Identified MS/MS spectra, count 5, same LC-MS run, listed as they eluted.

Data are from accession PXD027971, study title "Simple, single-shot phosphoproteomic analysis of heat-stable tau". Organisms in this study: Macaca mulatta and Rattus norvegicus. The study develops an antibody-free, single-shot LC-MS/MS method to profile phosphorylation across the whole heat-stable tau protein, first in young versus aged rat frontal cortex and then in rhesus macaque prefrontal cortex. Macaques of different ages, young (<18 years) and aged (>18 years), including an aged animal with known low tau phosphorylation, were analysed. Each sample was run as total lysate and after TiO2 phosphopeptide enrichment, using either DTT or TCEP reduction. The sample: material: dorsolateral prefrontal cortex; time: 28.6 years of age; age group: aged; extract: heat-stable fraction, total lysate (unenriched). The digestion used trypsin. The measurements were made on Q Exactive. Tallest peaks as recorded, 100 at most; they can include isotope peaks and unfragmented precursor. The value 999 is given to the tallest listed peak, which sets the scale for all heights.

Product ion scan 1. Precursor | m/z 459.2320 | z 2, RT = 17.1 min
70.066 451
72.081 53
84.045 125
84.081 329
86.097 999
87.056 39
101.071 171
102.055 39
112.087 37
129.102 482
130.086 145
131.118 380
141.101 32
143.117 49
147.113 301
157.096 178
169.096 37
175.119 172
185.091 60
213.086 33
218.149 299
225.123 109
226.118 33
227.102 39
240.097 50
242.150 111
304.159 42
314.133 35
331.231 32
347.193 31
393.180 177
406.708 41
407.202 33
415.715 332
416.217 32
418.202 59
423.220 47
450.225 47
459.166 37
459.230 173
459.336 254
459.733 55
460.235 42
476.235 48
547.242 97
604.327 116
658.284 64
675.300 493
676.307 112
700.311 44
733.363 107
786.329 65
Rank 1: SPEKEEAK
Estimated probability: 0.99
Mods: none; Mass error: -0.8 ppm; Explained intensity: 48%
Assigned peaks:
Imm-P 70.066
Imm-E-H2O 84.045
Imm-K-NH3 84.081
Imm-E 102.055
y1-H2O 129.102
y1-NH3 130.086
y1 147.113
a2 157.096
b2 185.091
y2 218.149
b3 314.133
y3 347.193
y7-H2O^2 406.708
y7-NH3^2 407.202
y7^2 415.715
y7^2 13C 416.217
p-H2O^2 450.225
p^2 459.230
p^2 13C 459.733
p^2 13C2 460.235
y4 476.235
y5 604.327
b6 700.311
y6 733.363

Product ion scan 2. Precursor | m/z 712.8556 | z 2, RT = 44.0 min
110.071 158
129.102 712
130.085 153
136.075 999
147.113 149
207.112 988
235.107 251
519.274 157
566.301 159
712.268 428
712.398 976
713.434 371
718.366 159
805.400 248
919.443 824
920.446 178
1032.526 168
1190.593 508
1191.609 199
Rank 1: AYGTLNSAQEDKK
Estimated probability: 0.99
Mods: none; Mass error: +1.6 ppm; Explained intensity: 71%
Assigned peaks:
y1-H2O 129.102
y1-NH3 130.085
Imm-Y 136.075
y1 147.113
a2 207.112
b2 235.107
y4 519.274
y6 718.366
y7 805.400
y8 919.443
y8 13C 920.446
y9 1032.526
y11 1190.593

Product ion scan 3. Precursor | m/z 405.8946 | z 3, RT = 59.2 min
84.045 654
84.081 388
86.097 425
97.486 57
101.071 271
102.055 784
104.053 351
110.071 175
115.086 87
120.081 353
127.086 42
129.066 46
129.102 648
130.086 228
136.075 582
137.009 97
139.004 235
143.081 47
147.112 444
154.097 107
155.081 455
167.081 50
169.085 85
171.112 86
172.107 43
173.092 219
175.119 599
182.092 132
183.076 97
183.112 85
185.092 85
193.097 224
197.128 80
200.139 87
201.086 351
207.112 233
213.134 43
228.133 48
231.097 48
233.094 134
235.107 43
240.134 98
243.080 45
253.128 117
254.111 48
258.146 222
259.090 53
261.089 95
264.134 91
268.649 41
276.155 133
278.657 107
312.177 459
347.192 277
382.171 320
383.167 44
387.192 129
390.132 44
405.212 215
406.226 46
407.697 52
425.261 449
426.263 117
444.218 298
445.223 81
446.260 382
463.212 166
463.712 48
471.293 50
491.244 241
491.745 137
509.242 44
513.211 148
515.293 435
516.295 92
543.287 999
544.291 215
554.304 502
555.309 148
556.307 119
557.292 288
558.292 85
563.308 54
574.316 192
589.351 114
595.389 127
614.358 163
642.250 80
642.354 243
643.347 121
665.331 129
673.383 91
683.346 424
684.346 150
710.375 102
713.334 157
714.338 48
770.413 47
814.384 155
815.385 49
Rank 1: TREGVVQVAEK
Estimated probability: 0.99
Mods: none; Mass error: +0.1 ppm; Explained intensity: 40%
Assigned peaks:
Imm-E-H2O 84.045
Imm-K-NH3 84.081
Imm-Q 101.071
Imm-E 102.055
y1-H2O 129.102
y1-NH3 130.086
y1 147.112
y2-H2O 258.146
y2 276.155
y5-H2O^2 278.657
y3 347.192
b4 444.218
b4 13C 445.223
y4 446.260
a5 515.293
a5 13C 516.295
b5 543.287
b5 13C 544.291
y5-NH3 557.292
y5-NH3 13C 558.292
y5 574.316
a6 614.358
b6 642.354
y6 673.383
b7 770.413

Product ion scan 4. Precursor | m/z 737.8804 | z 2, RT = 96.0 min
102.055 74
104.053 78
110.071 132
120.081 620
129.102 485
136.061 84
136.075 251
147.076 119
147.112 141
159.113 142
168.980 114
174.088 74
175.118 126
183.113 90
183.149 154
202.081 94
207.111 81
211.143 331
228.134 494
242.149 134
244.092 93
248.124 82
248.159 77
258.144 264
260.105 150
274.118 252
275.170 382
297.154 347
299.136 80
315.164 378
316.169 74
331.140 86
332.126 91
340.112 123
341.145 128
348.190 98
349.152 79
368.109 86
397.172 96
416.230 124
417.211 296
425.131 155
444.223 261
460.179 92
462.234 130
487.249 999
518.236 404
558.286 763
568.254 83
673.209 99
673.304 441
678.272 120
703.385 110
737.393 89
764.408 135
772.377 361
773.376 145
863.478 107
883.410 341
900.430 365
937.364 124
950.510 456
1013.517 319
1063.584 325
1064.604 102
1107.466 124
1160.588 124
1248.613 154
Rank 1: LNSFIQVDAPDQK
Estimated probability: 0.99
Mods: none; Mass error: -0.1 ppm; Explained intensity: 58%
Assigned peaks:
Imm-F 120.081
y1-H2O 129.102
y1 147.112
internal NS-CO 174.088
internal NS 202.081
b2 228.134
internal IQ 242.149
internal DQ 244.092
y2-NH3 258.144
y2 275.170
b3-H2O 297.154
b3 315.164
b3 13C 316.169
internal PDQ 341.145
internal SFI 348.190
b4-H2O 444.223
b4 462.234
y4 487.249
y5 558.286
y6 673.304
b6 703.385
y7 772.377
y7 13C 773.376
y8-NH3 883.410
y8 900.430
y9 1013.517
y10 1160.588

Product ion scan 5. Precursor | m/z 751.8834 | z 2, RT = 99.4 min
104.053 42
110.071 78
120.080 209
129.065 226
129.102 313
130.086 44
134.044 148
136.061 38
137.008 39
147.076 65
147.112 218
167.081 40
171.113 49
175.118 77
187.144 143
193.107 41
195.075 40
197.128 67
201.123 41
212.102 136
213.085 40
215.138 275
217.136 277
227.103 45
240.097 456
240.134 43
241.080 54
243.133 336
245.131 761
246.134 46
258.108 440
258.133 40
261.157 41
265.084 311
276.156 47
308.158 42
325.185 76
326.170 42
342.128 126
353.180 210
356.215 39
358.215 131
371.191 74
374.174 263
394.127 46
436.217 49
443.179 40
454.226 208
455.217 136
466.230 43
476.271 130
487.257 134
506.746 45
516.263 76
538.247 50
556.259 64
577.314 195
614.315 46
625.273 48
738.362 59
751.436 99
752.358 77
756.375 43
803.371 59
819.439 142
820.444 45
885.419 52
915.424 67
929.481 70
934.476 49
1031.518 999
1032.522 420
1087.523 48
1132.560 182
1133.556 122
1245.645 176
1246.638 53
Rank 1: EQLTPDEITSLEK
Estimated probability: 0.99
Mods: none; Mass error: +0.7 ppm; Explained intensity: 57%
Assigned peaks:
y1-H2O 129.102
y1-NH3 130.086
y1 147.112
internal LT-CO 187.144
internal LT-H2O 197.128
internal SL 201.123
internal PD 213.085
internal LT 215.138
b2-H2O 240.097
b2-NH3 241.080
internal EI 243.133
b2 258.108
y2 276.156
internal PDE 342.128
b3-H2O 353.180
b3 371.191
b4-H2O 454.226
b4-NH3 455.217
y4 476.271
y9^2 516.263
internal PDEIT 556.259
y5 577.314
y11-H2O^2 614.315
y7 819.439
y7 13C 820.444
y8 934.476
y9 1031.518
y9 13C 1032.522
y10 1132.560
y10 13C 1133.556
y11 1245.645
y11 13C 1246.638